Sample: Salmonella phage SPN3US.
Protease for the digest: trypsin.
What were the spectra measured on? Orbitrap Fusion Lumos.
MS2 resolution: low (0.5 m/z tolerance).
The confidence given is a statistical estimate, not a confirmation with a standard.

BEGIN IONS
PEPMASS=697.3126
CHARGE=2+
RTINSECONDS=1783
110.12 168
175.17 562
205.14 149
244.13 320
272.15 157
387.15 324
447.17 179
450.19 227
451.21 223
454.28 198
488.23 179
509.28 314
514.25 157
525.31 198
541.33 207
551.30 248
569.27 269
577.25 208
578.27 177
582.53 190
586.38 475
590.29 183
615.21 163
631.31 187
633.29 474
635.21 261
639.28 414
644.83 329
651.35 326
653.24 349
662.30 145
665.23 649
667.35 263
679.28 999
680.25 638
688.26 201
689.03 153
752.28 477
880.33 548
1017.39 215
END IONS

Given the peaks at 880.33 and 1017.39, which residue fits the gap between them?
The gap is 137.06, which matches histidine (H), residue mass 137.06.

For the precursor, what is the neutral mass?
From (m/z − 1.00728) × 2 we get 1392.611 Da.

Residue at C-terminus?
Arginine, written R.

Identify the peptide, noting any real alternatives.
M[Oxidation]GTAHQTYTPDR
Estimated confidence: near certain

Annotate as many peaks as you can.
y1 = 175.17, y3 = 387.15, y4 = 488.23, y5 = 651.35, y6 = 752.28, y7 = 880.33, y8 = 1017.39, y8++ = 509.28, b2 = 205.14, b5 = 514.25, y2-H2O = 272.15, y5-H2O = 633.29, parent-H2O++ = 688.26, imm. H = 110.12

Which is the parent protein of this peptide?
Uncharacterized protein (SPN3US_0052, G5DEE5), residues 137 to 148.

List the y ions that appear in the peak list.
y1, y3, y4, y5, y6, y7 and y8.

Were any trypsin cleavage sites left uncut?
It has none.

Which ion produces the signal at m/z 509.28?
The peak at m/z 509.28 comes from y8++, that is, the last 8 residues (HQTYTPDR), charge 2+.